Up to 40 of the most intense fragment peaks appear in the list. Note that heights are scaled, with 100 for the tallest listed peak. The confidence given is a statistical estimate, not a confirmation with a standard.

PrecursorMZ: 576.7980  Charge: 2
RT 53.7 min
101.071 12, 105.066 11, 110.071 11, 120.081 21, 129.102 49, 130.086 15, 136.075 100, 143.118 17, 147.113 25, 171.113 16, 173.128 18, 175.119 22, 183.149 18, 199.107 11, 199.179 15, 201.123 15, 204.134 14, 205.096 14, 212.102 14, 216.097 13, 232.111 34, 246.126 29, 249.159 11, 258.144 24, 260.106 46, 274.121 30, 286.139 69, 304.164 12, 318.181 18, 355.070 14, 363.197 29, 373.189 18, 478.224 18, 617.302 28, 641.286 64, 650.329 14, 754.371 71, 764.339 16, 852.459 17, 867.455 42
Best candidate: DGLLLYDTSR
Confidence: firm
Alternative assignments: none in contention
Modifications: none | Monoisotopic mass: 1151.5823 Da | Precursor mass error: -0.7 ppm | Matched intensity: 46% | Backbone bonds with an ion: 6 of 9 | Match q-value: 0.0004 | Observed mass: 1151.581 Da
Fragment matches: 136.08 = imm(Y) | 754.37 = y6 | 286.14 = b3 | 641.29 = y5 | 867.46 = y7 | 363.20 = y3 | 258.14 = a3 | 175.12 = y1 | 478.22 = y4 | 143.12 = internal-GL-CO | 171.11 = internal-GL

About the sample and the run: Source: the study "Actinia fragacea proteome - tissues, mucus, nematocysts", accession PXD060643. The sample is from Actinia fragacea. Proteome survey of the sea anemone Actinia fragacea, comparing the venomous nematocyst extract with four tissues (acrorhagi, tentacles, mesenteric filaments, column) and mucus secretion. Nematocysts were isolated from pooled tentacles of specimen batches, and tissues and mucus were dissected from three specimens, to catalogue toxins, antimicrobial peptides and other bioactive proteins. Proteins were cut into peptides with trypsin. The experiment used Q Exactive HF as its mass spectrometer.